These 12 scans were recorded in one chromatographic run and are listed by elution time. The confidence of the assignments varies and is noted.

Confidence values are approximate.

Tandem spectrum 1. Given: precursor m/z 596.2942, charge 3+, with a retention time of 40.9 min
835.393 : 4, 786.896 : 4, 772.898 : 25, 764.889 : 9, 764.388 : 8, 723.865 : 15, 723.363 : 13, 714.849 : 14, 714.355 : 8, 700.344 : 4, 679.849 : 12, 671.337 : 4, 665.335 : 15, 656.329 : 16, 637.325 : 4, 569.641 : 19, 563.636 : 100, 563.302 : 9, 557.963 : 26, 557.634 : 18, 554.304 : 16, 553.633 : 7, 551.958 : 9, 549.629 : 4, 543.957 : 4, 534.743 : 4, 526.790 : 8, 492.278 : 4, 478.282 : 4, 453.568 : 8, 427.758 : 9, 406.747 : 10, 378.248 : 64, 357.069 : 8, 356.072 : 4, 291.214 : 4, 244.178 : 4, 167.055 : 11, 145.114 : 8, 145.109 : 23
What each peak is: y1 +K(itraq4) (291.21); y2 +S (378.25); y5 +SGD (637.33); b1 +(itraq4)-V (244.18); b7^2 (427.76); b8^2 +E (492.28); y7-H3PO4 (835.39); y12-H3PO4^2 (679.85); y13-H3PO4^2 (723.36); b9-H3PO4^2 (526.79); b12-H3PO4^2 (656.33); prec-H3PO4^3 (563.64); intact tag (145.11); y13-H3PO4^2 iso1 (723.87)
Best hit: (itraq4)-VSPGGRRES(ph)SGDSK(itraq4)
Conf.: 95%
Calculated mass: 1785.8614 Da
Explained intensity: 52%
Source protein: Echinoderm microtubule-associated protein-like 1 (Eml1, Q05BC3)
Species: Mus musculus
Neutral mass: 1785.861 Da

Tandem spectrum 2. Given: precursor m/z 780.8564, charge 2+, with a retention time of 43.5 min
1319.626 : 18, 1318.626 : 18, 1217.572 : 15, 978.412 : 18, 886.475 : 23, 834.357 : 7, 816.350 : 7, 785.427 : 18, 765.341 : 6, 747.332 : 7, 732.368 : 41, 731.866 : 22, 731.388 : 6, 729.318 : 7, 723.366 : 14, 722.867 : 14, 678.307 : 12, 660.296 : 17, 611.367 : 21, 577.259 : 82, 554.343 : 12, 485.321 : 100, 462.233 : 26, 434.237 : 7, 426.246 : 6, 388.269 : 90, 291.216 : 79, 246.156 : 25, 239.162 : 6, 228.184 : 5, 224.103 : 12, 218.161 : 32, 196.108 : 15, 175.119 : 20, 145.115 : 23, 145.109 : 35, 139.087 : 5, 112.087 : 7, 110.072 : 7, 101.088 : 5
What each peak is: y1 +K(itraq4) (291.22); y2 +P (388.27); y3 +P (485.32); b1 +(itraq4)-T (246.16); b3 +SE (462.23); b4 +D (577.26); b5 +T (678.31); b6 +S (765.34); y4-H3PO4 (554.34); y5-H3PO4 (611.37); y7-H3PO4 (785.43); y8-H3PO4 (886.48); y11-H3PO4 (1217.57); b5-H2O (660.30); b6-H2O (747.33); b7-H2O (834.36); b9-H3PO4 (978.41); a1 (218.16); a3 (434.24); prec-H3PO4^2 (731.87); intact tag (145.11)
Best hit: (itraq4)-TSEDTSSGS(ph)PPK(itraq4)
Conf.: 98%
Calculated mass: 1559.6960 Da
Explained intensity: 74%
Source protein: Apoptosis inhibitor 5 (Api5, O35841)
Species: Mus musculus
Neutral mass: 1559.698 Da

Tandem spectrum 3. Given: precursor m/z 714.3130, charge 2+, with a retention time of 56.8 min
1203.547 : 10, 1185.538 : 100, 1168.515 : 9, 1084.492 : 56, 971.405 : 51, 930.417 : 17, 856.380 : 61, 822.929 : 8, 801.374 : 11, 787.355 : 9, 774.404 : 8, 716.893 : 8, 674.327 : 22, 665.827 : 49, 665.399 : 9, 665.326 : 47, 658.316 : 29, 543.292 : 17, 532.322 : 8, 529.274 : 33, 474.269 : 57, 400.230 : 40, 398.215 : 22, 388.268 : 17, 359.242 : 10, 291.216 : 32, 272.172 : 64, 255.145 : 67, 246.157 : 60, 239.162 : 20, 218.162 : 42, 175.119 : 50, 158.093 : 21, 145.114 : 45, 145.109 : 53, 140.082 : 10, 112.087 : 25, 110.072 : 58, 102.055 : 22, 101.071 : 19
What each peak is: y1 +R (175.12); y2 +P (272.17); y3 +Q (400.23); y4 +E (529.27); y5 +E (658.32); y6 +E (787.36); b1 +(itraq4)-T (246.16); b2 +L (359.24); b3 +D (474.27); y1-NH3 (158.09); y2-NH3 (255.15); y7-H3PO4 (856.38); y8-H3PO4 (971.41); y9-H3PO4 (1084.49); b4-H3PO4 (543.29); b6-H3PO4 (801.37); b7-H3PO4 (930.42); a1 (218.16); prec-H3PO4^2 (665.33); imm Q (101.07); imm E (102.06); imm R-NH3 (112.09); intact tag (145.11); prec-H3PO4^2 iso1 (665.83)
Best hit: (itraq4)-TLDS(ph)EEEQPR
Conf.: 99%
Calculated mass: 1426.6099 Da
Explained intensity: 70%
Source protein: HIRA-interacting protein 3 (Hirip3, Q8BLH7)
Species: Mus musculus
Neutral mass: 1426.611 Da

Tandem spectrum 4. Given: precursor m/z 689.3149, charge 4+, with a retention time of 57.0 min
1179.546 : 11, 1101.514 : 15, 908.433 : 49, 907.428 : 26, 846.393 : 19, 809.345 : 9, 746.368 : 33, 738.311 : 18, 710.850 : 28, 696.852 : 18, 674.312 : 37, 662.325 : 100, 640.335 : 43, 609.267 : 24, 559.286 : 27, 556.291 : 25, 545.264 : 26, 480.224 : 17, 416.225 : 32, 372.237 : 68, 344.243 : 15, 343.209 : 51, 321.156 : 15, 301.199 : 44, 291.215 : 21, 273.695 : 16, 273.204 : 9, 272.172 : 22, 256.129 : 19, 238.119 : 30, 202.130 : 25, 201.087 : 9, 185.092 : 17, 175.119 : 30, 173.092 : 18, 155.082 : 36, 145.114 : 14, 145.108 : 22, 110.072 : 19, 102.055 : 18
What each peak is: y1 +R (175.12); y4 +AM(ox)S (480.22); y5 +E (609.27); y6 +E (738.31); y7 +A (809.35); b4 (559.29); y4-CH4SO (416.23); y6-CH4SO (674.31); y8-CH4SO (846.39); y11-CH4SO (1101.51); b11-H3PO4^2 (662.33); b12-H3PO4^2 (710.85); b13-H3PO4^2 (746.37); internal PGT-H2O (238.12); internal PGT (256.13); imm E (102.06); intact tag (145.11)
Best hit: (itraq4)-TSPEPQRENAS(ph)PAPGTTAEEAM(ox)SR
Conf.: 90%
Calculated mass: 2753.2086 Da
Explained intensity: 44%
Source protein: Large proline-rich protein BAG6 (Bag6, Q9Z1R2)
Species: Mus musculus
Neutral mass: 2753.230 Da

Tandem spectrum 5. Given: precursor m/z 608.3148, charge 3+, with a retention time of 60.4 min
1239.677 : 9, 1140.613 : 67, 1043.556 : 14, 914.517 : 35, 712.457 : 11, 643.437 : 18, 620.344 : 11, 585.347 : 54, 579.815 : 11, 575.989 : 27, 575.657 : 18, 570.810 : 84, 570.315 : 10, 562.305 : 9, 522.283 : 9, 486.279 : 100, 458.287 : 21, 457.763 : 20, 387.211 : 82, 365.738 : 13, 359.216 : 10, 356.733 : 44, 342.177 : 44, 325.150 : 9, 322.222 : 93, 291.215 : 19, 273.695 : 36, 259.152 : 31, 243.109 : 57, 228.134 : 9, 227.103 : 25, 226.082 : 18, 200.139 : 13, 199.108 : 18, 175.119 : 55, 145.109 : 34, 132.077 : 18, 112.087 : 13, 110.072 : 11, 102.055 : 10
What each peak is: y1 +R (175.12); y3^2 +VK(itraq4) (273.70); y4 +P (643.44); y4^2 (322.22); b1 +(itraq4)-N (259.15); b2 +Q (387.21); b3 +V (486.28); b4 +V (585.35); y5-H3PO4 (712.46); y5-H3PO4^2 (356.73); y7-H3PO4 (914.52); y7-H3PO4^2 (457.76); y8-H3PO4 (1043.56); y8-H3PO4^2 (522.28); y9-H3PO4 (1140.61); y9-H3PO4^2 (570.81); y10-H3PO4 (1239.68); y10-H3PO4^2 (620.34); a2 (359.22); a3 (458.29); prec-H3PO4^3 (575.66); internal PE-CO (199.11); internal QV-CO (200.14); internal PE (227.10); internal QV (228.13); imm E (102.06); imm R-NH3 (112.09); intact tag (145.11); prec-H3PO4^3 iso1 (575.99)
Best hit: (itraq4)-NQVVPESDS(ph)PVK(itraq4)R
Conf.: 98%
Calculated mass: 1821.9230 Da
Explained intensity: 82%
Source protein: DNA ligase 1 (Lig1, P37913)
Species: Mus musculus
Neutral mass: 1821.923 Da

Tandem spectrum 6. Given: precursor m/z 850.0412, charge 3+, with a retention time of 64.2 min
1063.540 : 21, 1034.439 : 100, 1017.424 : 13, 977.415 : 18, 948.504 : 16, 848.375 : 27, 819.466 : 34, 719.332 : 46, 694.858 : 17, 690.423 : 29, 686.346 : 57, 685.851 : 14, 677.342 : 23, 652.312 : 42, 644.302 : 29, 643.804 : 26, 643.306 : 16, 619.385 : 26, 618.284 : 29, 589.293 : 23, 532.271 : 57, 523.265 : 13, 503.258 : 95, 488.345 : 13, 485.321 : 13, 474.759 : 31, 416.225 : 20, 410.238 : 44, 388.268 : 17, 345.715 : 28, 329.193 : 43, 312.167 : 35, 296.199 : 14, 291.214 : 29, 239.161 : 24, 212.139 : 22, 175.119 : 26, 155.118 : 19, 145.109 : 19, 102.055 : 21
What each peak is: y1 +R (175.12); y3 +PG (329.19); y4 +S (416.23); y5 +S (503.26); y6 +D (618.28); y7 +T (719.33); y8 +E (848.38); y9 +E (977.42); y10 +G (1034.44); b2 +(itraq4)-K(itraq4)A (488.35); b3 +M (619.39); b4 +A (690.42); b4^2 (345.72); b5 +E (819.47); b5^2 (410.24); b6 +E (948.50); b6^2 (474.76); b7 +D (1063.54); b7^2 (532.27); b8^2 +N (589.29); y3-NH3 (312.17); b7-H2O^2 (523.27); b10-H3PO4^2 (652.31); imm E (102.06); intact tag (145.11)
Best hit: (itraq4)-K(itraq4)AMAEEDNGS(ph)IGEETDSSPGR
Conf.: 99%
Calculated mass: 2547.1040 Da
Explained intensity: 72%
Source protein: Stromal interaction molecule 1 (Stim1, P70302)
Species: Mus musculus
Neutral mass: 2547.102 Da

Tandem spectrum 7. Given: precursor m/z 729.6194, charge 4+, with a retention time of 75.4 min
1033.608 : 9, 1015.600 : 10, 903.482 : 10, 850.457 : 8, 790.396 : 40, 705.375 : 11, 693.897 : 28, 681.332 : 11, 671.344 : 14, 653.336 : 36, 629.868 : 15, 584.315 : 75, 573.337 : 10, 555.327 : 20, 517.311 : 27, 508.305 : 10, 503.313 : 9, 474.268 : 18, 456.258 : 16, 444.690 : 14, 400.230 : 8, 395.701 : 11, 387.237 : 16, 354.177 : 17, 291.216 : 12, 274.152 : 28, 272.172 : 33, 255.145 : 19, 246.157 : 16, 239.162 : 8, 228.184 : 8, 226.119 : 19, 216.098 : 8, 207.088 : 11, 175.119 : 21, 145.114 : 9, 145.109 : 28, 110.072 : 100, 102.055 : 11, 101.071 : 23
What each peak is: y1 +R (175.12); y2 +P (272.17); y3 +Q (400.23); y5 +PS (584.32); y7^2 +HS(ph) (444.69); b1 +(itraq4)-E (274.15); b2 +L (387.24); b3 +S (474.27); b4 +V (573.34); b7 +TSK(itraq4) (1033.61); b7^2 (517.31); b9^2 +PQ (629.87); b10^2 +Q (693.90); b13^2 +PSE (850.46); y2-NH3 (255.15); y6-H3PO4 (653.34); y7-H3PO4 (790.40); y7-H3PO4^2 (395.70); y8-H3PO4 (903.48); b3-H2O (456.26); b4-H2O (555.33); b7-H2O (1015.60); b7-H2O^2 (508.31); a1 (246.16); internal SQ (216.10); internal PQ (226.12); internal PQQ (354.18); imm Q (101.07); imm E (102.06); imm H (110.07); intact tag (145.11)
Best hit: (itraq4)-ELSVTSK(itraq4)PQQPSESQLHS(ph)PSQPR
Conf.: 99%
Calculated mass: 2914.4429 Da
Explained intensity: 88%
Source protein: Transcription termination factor 2 (Ttf2, Q5NC05)
Species: Mus musculus
Neutral mass: 2914.448 Da

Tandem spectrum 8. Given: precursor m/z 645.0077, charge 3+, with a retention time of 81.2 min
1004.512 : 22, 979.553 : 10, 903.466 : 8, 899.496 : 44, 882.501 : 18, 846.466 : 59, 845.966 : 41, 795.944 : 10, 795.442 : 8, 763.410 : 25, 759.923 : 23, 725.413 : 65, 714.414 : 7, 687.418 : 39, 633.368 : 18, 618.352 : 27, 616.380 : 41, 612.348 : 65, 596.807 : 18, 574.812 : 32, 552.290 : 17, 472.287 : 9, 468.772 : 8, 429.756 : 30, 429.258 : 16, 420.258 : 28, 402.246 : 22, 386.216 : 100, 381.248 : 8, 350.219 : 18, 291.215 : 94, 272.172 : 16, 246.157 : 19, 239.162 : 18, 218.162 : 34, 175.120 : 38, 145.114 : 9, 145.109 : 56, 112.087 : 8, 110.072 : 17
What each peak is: y1 +K(itraq4) (291.22); y2 +E (420.26); y4 +PV (616.38); y5 +A (687.42); y7 +PD (899.50); y10^2 +PLR (633.37); y12^2 +PS (725.41); b1 +(itraq4)-T (246.16); y2-H2O (402.25); y13-H3PO4^2 (759.92); y14-H3PO4^2 (795.44); b3-H3PO4 (386.22); b8-H3PO4^2 (468.77); b10-H3PO4^2 (574.81); a1 (218.16); prec-H3PO4^3 (612.35); imm R-NH3 (112.09); intact tag (145.11); y14-H3PO4^2 iso1 (795.94)
Best hit: (itraq4)-TAS(ph)PSPLRPDAPVEK(itraq4)
Conf.: 98%
Calculated mass: 1931.9961 Da
Explained intensity: 62%
Source protein: Chromodomain-helicase-DNA-binding protein 8 (Chd8, Q09XV5)
Species: Mus musculus
Neutral mass: 1932.001 Da

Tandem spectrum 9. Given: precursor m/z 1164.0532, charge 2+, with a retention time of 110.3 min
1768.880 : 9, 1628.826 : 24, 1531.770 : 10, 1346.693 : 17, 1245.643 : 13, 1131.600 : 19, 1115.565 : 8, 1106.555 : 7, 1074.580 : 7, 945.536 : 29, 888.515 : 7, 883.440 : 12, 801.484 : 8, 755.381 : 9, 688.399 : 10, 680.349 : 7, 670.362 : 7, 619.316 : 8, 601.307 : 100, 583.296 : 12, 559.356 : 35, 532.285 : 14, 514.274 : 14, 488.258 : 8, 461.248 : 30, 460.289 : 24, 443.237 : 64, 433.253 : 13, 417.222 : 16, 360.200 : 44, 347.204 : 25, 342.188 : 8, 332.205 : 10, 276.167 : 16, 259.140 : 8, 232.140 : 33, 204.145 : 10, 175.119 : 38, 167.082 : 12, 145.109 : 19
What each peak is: y1 +R (175.12); y2 +T (276.17); y3 +A (347.20); y4 +L (460.29); y5 +V (559.36); y6 +E (688.40); y7 +L (801.48); y8 +S (888.52); y9 +G (945.54); y10 +E (1074.58); y11 +G (1131.60); y12 +N (1245.64); y13 +T (1346.69); y15 +GQ (1531.77); y16 +P (1628.83); b1 +(itraq4)-S (232.14); b2 +Q (360.20); b3 +T (461.25); b4 +A (532.29); y2-NH3 (259.14); y18-H3PO4 (1768.88); b2-H2O (342.19); b3-H2O (443.24); b4-H2O (514.27); b5-H3PO4 (601.31); b7-H3PO4 (755.38); b8-H3PO4 (883.44); a1 (204.15); a2 (332.21); a3 (433.25); intact tag (145.11)
Best hit: (itraq4)-SQTAS(ph)PGQTNGEGSLEVLATR
Conf.: 99%
Calculated mass: 2326.0924 Da
Explained intensity: 89%
Source protein: PDZ and LIM domain protein 2 (Pdlim2, Q8R1G6)
Species: Mus musculus
Neutral mass: 2326.092 Da

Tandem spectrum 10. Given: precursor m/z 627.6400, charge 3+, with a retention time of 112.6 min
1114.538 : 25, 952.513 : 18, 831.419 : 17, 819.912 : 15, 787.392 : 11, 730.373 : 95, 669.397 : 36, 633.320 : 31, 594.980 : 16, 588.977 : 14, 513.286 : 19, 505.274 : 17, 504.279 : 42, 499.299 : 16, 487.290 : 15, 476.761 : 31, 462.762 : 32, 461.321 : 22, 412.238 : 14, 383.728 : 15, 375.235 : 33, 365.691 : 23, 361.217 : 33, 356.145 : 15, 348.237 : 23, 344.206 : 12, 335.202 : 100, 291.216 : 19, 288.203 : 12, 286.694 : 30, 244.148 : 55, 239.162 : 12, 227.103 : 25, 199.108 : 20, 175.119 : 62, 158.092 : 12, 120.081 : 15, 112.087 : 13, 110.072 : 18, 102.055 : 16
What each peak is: y1 +R (175.12); y2 +L (288.20); y3 +S (375.24); y4 +E (504.28); y5 +E (633.32); y6 +P (730.37); y6^2 (365.69); y7 +T (831.42); y10 +PGE (1114.54); b2 +(itraq4)-WR (487.29); b2^2 (244.15); y1-NH3 (158.09); b4-H3PO4 (669.40); b4-H3PO4^2 (335.20); b5-H3PO4^2 (383.73); b6-H3PO4^2 (412.24); b7-H3PO4 (952.51); b7-H3PO4^2 (476.76); prec-H3PO4^3 (594.98); internal TP (199.11); internal PE (227.10); internal PEE (356.15); imm E (102.06); imm R-NH3 (112.09)
Best hit: (itraq4)-WRLS(ph)PGETPEESLR
Conf.: 99%
Calculated mass: 1879.8951 Da
Explained intensity: 71%
Source protein: Phostensin (Ppp1r18, Q8BQ30)
Species: Mus musculus
Neutral mass: 1879.898 Da

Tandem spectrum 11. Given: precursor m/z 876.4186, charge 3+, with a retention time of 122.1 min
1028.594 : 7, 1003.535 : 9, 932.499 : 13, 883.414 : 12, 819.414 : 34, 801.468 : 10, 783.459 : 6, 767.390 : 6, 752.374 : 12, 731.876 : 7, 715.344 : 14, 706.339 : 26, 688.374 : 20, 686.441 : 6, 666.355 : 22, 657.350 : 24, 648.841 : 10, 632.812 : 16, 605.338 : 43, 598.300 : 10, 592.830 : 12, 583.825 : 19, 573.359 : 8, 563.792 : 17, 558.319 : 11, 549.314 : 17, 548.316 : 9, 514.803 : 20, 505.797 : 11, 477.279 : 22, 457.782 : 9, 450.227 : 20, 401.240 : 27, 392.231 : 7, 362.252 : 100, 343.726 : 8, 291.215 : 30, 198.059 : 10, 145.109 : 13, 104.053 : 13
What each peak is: y1 +K(itraq4) (291.22); y2 +A (362.25); y3 +D (477.28); y4 +A (548.32); y5 +G (605.34); y6 +M(ox) (752.37); y7 +M (883.41); b5^2 (450.23); b7^2 +LN (563.79); b10^2 +SSE (715.34); y6-CH4SO (688.37); y7-CH4SO (819.41); y8-CH4SO (932.50); y9-CH4SO (1003.54); b3-H3PO4 (573.36); b4-H3PO4 (686.44); b4-NH3 (767.39); b4-H3PO4^2 (343.73); b5-H3PO4 (801.47); b5-H3PO4^2 (401.24); b6-H3PO4^2 (457.78); b7-H3PO4 (1028.59); b7-H3PO4^2 (514.80); b8-H3PO4^2 (558.32); b8-H2O^2 (598.30); b10-H3PO4^2 (666.36); b10-H2O^2 (706.34); b11-H3PO4^2 (731.88); imm M (104.05); intact tag (145.11)
Best hit: (itraq4)-K(itraq4)SS(ph)LDLNSSEMAIMM(ox)GADAK(itraq4)
Conf.: 50%
Close rivals: (itraq4)-K(itraq4)S(ph)SLDLNSSEMAIMM(ox)GADAK(itraq4) (45%)
Source protein: DENN domain-containing protein 4C (Dennd4c, A6H8H2)
Species: Mus musculus
Neutral mass: 2626.234 Da

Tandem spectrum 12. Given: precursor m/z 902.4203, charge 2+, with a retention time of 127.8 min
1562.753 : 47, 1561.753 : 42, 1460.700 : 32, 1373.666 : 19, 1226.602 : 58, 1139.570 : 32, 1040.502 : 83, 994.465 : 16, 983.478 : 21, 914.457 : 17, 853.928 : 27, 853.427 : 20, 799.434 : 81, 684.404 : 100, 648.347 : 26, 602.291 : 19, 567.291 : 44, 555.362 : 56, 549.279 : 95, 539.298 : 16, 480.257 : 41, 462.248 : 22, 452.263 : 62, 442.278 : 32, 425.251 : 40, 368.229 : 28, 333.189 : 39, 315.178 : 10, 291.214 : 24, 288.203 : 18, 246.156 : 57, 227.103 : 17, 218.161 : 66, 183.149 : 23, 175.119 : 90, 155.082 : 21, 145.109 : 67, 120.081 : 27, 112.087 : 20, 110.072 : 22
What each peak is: y1 +R (175.12); y2 +I (288.20); y4 +GP (442.28); y5 +L (555.36); y6 +E (684.40); y7 +D (799.43); y8 +D (914.46); b1 +(itraq4)-T (246.16); b2 +S (333.19); b3 +F (480.26); b4 +S (567.29); y3-NH3 (368.23); y4-NH3 (425.25); y9-H3PO4 (983.48); y10-H3PO4 (1040.50); y11-H3PO4 (1139.57); y12-H3PO4 (1226.60); y13-H3PO4 (1373.67); y14-H3PO4 (1460.70); b2-H2O (315.18); b3-H2O (462.25); b4-H2O (549.28); b5-H2O (648.35); a1 (218.16); a3 (452.26); a4 (539.30); prec-H3PO4^2 (853.43); internal GP (155.08); imm R-NH3 (112.09); imm F (120.08); intact tag (145.11); prec-H3PO4^2 iso1 (853.93)
Best hit: (itraq4)-TSFSVGS(ph)DDELGPIR
Conf.: 99%
Calculated mass: 1802.8210 Da
Explained intensity: 87%
Source protein: Rho GTPase-activating protein 35 (Arhgap35, Q91YM2)
Species: Mus musculus
Neutral mass: 1802.826 Da

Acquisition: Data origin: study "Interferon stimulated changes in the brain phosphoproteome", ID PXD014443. Source species: Mus musculus. The sample: material: primary astrocytes; extract: singly phosphorylated peptides; fraction: 2. Proteolysis: trypsin. Tandem mass spectra were obtained on Q Exactive.